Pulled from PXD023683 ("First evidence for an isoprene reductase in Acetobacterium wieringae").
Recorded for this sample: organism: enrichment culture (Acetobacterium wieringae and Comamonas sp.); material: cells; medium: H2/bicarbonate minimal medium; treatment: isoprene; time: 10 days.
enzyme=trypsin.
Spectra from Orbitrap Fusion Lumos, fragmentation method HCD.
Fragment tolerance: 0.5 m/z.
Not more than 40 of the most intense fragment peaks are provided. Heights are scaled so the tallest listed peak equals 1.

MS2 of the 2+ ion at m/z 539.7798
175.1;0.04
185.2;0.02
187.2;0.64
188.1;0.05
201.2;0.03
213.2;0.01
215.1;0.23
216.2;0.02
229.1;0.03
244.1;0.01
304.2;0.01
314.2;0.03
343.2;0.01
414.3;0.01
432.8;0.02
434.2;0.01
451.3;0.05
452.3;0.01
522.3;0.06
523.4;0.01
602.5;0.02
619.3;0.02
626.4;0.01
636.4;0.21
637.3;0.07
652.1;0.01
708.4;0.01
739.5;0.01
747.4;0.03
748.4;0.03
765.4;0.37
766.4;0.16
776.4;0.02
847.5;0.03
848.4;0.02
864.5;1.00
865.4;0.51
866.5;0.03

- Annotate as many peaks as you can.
  y1 = 175.1, y3 = 451.3, y4 = 522.3, y5 = 636.4, y6 = 765.4, y7 = 864.5, b2 = 215.1, b3 = 314.2, y6-H2O = 747.4, y6-NH3 = 748.4, y7-NH3 = 847.5, a2 = 187.2, y3 iso1 = 452.3, y4 iso1 = 523.4, y5 iso1 = 637.3, y6 iso1 = 766.4, y7-NH3 iso1 = 848.4, y7 iso1 = 865.4

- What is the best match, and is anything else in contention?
  TIVENAFER
Confidence in the match: near certain